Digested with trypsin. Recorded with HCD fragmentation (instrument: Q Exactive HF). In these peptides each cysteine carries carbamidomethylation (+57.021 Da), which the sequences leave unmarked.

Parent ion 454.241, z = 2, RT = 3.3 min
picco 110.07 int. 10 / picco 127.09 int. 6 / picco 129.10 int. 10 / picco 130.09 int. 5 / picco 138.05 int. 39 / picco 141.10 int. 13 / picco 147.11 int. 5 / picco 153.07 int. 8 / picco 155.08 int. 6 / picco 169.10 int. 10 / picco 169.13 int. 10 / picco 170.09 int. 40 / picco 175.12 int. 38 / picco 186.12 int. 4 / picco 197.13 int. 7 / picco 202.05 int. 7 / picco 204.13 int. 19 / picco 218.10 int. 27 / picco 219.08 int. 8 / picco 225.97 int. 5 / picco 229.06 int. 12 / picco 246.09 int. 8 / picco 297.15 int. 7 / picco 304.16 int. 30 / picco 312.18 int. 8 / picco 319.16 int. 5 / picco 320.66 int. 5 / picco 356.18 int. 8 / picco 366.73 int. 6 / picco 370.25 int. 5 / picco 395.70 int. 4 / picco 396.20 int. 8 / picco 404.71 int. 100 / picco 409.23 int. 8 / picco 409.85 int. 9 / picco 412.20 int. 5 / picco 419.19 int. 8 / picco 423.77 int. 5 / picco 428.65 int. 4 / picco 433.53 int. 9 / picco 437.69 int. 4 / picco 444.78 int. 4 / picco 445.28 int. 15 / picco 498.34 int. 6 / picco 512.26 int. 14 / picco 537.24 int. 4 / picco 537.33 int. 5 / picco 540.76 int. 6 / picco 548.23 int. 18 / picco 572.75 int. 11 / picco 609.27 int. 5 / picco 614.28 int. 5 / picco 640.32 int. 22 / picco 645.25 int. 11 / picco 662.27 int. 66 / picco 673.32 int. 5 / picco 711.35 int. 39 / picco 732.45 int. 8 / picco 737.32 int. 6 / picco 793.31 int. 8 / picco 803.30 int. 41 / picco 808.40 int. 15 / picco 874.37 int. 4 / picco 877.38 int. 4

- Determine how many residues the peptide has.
  It contains 8 residues.

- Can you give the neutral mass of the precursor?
  It is 906.467 Da, since (m/z − 1.00728) × 2 gives that value.

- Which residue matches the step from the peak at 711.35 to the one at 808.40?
  The residue mass of proline (P) is 97.05, which matches the gap of 97.05.

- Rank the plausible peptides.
  #1 VPAQAEHR	confident

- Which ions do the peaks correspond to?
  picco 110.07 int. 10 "imm(H)" / picco 127.09 int. 6 "none" / picco 129.10 int. 10 "none" / picco 130.09 int. 5 "none" / picco 138.05 int. 39 "none" / picco 141.10 int. 13 "none" / picco 147.11 int. 5 "none" / picco 153.07 int. 8 "none" / picco 155.08 int. 6 "none" / picco 169.10 int. 10 "none" / picco 169.13 int. 10 "a2" / picco 170.09 int. 40 "none" / picco 175.12 int. 38 "y1" / picco 186.12 int. 4 "none" / picco 197.13 int. 7 "b2" / picco 202.05 int. 7 "none" / picco 204.13 int. 19 "none" / picco 218.10 int. 27 "none" / picco 219.08 int. 8 "none" / picco 225.97 int. 5 "none" / picco 229.06 int. 12 "none" / picco 246.09 int. 8 "none" / picco 297.15 int. 7 "int. PAQ" / picco 304.16 int. 30 "none" / picco 312.18 int. 8 "y2" / picco 319.16 int. 5 "none" / picco 320.66 int. 5 "y5++" / picco 356.18 int. 8 "y6++" / picco 366.73 int. 6 "none" / picco 370.25 int. 5 "none" / picco 395.70 int. 4 "y7-H2O++" / picco 396.20 int. 8 "y7-NH3++" / picco 404.71 int. 100 "y7++" / picco 409.23 int. 8 "none" / picco 409.85 int. 9 "none" / picco 412.20 int. 5 "none" / picco 419.19 int. 8 "none" / picco 423.77 int. 5 "none" / picco 428.65 int. 4 "none" / picco 433.53 int. 9 "none" / picco 437.69 int. 4 "none" / picco 444.78 int. 4 "none" / picco 445.28 int. 15 "none" / picco 498.34 int. 6 "none" / picco 512.26 int. 14 "none" / picco 537.24 int. 4 "none" / picco 537.33 int. 5 "none" / picco 540.76 int. 6 "none" / picco 548.23 int. 18 "none" / picco 572.75 int. 11 "none" / picco 609.27 int. 5 "none" / picco 614.28 int. 5 "none" / picco 640.32 int. 22 "y5" / picco 645.25 int. 11 "none" / picco 662.27 int. 66 "none" / picco 673.32 int. 5 "none" / picco 711.35 int. 39 "y6" / picco 732.45 int. 8 "none" / picco 737.32 int. 6 "none" / picco 793.31 int. 8 "none" / picco 803.30 int. 41 "none" / picco 808.40 int. 15 "y7" / picco 874.37 int. 4 "none" / picco 877.38 int. 4 "none"
Apparently also in the isolation window: NMNEDER (2+, m/z 454.18): b2 at 246.09, y2 at 304.16, y3 at 419.19, y4 at 548.23, y5 at 662.27, y6 at 793.31